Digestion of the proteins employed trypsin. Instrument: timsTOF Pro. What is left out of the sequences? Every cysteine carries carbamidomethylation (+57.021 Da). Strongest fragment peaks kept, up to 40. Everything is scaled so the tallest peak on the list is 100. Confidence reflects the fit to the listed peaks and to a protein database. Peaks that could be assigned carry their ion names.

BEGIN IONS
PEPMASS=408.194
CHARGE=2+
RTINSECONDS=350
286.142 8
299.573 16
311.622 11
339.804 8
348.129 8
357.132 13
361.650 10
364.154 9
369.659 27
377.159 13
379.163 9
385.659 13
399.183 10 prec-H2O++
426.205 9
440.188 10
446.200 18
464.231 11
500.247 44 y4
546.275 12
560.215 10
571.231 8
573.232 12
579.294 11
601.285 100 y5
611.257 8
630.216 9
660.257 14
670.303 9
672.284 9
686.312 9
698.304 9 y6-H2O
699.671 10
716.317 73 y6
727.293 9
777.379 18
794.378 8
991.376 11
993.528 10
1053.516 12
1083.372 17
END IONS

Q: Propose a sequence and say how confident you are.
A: VDTGMHR
Confidence: confident, 98%

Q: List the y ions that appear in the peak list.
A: y4, y5 and y6.